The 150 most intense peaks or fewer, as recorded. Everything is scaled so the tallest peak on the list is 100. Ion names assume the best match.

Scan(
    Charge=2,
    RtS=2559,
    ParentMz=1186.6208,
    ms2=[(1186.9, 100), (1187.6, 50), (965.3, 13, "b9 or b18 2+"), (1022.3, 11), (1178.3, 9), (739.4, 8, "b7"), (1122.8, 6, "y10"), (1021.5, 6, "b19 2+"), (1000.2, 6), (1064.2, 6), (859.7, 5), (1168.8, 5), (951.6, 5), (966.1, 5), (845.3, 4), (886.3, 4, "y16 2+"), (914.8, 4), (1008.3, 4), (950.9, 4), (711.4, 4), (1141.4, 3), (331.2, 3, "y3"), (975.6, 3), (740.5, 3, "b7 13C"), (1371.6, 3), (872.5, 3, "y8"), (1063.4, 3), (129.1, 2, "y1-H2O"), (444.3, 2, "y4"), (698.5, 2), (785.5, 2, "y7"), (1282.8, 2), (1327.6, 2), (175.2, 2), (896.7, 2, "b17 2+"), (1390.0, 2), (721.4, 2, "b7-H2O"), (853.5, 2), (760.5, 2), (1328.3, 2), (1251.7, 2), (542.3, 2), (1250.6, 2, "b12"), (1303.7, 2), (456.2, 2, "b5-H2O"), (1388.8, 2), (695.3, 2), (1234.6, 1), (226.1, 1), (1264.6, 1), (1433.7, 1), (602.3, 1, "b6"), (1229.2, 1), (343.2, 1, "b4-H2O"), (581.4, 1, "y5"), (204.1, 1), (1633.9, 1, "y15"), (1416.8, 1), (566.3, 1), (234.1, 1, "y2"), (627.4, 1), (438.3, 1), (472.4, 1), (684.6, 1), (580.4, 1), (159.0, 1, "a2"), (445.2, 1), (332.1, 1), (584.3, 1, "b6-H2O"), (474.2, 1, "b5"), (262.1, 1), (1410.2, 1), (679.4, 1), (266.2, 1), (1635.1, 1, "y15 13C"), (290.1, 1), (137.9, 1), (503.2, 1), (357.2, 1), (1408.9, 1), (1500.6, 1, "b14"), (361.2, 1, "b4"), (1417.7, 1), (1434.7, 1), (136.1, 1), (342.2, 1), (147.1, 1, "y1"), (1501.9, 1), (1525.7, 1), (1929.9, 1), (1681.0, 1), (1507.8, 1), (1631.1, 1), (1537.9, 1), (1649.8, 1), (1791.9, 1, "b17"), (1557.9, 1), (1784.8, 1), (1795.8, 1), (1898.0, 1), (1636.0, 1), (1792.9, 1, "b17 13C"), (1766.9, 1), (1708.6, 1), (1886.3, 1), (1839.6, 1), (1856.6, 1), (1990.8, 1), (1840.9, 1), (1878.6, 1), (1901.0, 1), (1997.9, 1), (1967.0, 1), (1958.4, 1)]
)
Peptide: VSSSIQHPETALHISGFHLPSK
Match confidence: 99%
PTMs: none | Monoisotopic mass: 2371.2284 Da | Mass error: -0.6 ppm | Share of listed intensity explained: 20% | Bond coverage: 12 of 21 | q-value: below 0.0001

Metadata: Taxonomy: Mus musculus. Conditions of this sample: strain: TX1072 female embryonic stem cell line or derived clone; material: embryonic stem cell nuclear extract; extract: anti-FLAG immunoprecipitation, on-bead digest. The enzyme used for digestion was trypsin. Instrument used: Orbitrap Fusion. Fragmentation used: HCD. The fragment scans are low resolution (about ±0.5 m/z).